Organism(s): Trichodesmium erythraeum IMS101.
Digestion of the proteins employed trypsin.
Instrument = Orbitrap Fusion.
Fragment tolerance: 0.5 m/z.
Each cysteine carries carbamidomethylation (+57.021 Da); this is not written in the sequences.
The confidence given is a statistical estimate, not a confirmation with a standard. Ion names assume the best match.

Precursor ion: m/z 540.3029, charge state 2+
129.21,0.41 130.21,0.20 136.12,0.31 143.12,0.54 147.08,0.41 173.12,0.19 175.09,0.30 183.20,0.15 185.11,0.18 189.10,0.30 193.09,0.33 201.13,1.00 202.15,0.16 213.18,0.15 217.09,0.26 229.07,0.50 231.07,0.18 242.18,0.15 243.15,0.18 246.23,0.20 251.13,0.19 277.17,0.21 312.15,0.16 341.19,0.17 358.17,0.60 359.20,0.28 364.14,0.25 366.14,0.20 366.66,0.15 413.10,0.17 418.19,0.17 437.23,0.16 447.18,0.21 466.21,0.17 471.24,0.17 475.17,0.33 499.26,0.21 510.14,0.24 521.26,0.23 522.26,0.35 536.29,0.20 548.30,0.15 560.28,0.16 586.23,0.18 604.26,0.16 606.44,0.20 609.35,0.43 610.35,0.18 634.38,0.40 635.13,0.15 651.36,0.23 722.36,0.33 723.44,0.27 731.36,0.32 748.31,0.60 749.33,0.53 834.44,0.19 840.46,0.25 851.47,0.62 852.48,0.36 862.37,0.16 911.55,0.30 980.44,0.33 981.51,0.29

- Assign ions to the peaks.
  147.08,y1 +K
246.23,y2 +V
359.20,y3 +I
522.26,y4 +Y
609.35,y5 +S
722.36,y6 +L
851.47,y7 +E
980.44,y8 +E
229.07,b2 +VE
358.17,b3 +E
471.24,b4 +L
341.19,y3-H2O
201.13,a2
834.44,b7 or y7-NH3
136.12,Y immonium
610.35,y5 isotope
852.48,y7 isotope

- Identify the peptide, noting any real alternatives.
  VEELSYIVK 99%

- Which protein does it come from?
  Uncharacterized protein (Tery_3829, Q10Y02), residues 50 to 58.

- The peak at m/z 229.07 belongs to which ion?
  m/z 229.07, ion b2, the first 2 residues (VE), charge 1+.

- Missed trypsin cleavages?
  No, none.

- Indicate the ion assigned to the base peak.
  Assignment for m/z 201.13: a2, i.e. the first 2 residues (VE), charge 1+, minus CO.